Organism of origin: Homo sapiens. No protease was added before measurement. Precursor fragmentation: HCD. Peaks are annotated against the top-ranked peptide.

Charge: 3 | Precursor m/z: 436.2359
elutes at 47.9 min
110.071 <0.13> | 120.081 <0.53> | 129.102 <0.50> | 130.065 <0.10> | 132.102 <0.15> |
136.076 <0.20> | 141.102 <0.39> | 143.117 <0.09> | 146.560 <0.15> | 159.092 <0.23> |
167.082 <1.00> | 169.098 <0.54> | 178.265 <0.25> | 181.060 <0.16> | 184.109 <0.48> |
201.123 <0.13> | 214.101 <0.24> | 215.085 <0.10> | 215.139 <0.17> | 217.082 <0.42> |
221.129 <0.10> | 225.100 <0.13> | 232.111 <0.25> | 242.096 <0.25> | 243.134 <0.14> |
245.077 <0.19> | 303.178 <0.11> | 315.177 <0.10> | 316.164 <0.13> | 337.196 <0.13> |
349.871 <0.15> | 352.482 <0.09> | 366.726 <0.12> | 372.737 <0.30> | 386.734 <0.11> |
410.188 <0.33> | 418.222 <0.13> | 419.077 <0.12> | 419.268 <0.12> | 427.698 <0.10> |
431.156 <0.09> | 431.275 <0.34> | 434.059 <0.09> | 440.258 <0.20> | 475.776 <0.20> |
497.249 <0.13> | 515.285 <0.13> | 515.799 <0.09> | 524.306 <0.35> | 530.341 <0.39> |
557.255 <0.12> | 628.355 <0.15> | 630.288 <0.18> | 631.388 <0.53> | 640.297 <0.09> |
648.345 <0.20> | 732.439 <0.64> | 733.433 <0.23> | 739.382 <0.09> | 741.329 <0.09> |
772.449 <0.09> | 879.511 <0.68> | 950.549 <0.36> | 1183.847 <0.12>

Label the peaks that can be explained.
431.275 → y3
530.341 → y4
631.388 → y5
732.439 → y6
366.726 → y6++
879.511 → y7
440.258 → y7++
950.549 → y8
475.776 → y8++
524.306 → y9++
349.871 → y9+++
129.102 → y1-H2O
242.096 → b2-H2O
410.188 → b4-H2O
557.255 → b5-H2O
232.111 → a2
120.081 → imm F

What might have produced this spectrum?
QMPAFTTVQRK
Est. probability: 99%
Other candidates: -